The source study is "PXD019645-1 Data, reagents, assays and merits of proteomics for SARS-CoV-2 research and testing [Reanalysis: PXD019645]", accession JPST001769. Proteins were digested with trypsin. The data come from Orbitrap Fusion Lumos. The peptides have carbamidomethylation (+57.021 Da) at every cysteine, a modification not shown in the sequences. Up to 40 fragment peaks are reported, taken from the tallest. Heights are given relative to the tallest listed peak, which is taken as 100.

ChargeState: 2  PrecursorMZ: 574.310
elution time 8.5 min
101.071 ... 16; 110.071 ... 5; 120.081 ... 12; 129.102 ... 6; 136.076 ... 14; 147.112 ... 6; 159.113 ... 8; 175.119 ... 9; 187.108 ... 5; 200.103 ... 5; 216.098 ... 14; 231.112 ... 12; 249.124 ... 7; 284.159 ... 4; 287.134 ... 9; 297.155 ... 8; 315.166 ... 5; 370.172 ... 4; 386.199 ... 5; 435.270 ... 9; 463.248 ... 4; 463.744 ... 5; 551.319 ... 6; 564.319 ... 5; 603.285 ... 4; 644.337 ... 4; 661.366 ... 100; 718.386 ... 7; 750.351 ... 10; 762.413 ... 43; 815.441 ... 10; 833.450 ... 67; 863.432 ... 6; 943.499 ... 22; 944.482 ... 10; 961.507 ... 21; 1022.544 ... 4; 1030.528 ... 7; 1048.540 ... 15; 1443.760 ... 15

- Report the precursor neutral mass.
  M = (m/z − 1.00728) × 2 = 1146.605 Da.

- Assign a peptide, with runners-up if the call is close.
  VSQATPEFLR, 0.99

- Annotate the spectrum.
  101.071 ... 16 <Imm-Q>; 110.071 ... 5 <?>; 120.081 ... 12 <Imm-F>; 129.102 ... 6 <?>; 136.076 ... 14 <?>; 147.112 ... 6 <?>; 159.113 ... 8 <a2>; 175.119 ... 9 <y1>; 187.108 ... 5 <b2>; 200.103 ... 5 <internal QA>; 216.098 ... 14 <internal SQ>; 231.112 ... 12 <?>; 249.124 ... 7 <?>; 284.159 ... 4 <?>; 287.134 ... 9 <internal SQA>; 297.155 ... 8 <b3-H2O>; 315.166 ... 5 <b3>; 370.172 ... 4 <?>; 386.199 ... 5 <b4>; 435.270 ... 9 <y3>; 463.248 ... 4 <?>; 463.744 ... 5 <?>; 551.319 ... 6 <?>; 564.319 ... 5 <y4>; 603.285 ... 4 <?>; 644.337 ... 4 <y5-NH3>; 661.366 ... 100 <y5>; 718.386 ... 7 <?>; 750.351 ... 10 <?>; 762.413 ... 43 <y6>; 815.441 ... 10 <y7-H2O>; 833.450 ... 67 <y7>; 863.432 ... 6 <?>; 943.499 ... 22 <y8-H2O>; 944.482 ... 10 <y8-NH3>; 961.507 ... 21 <y8>; 1022.544 ... 4 <?>; 1030.528 ... 7 <y9-H2O>; 1048.540 ... 15 <y9>; 1443.760 ... 15 <?>

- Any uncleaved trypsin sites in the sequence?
  No.

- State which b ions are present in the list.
  b2, b3 and b4.

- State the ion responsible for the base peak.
  That peak, m/z 661.366, is y5: the last 5 residues (PEFLR), charge 1+.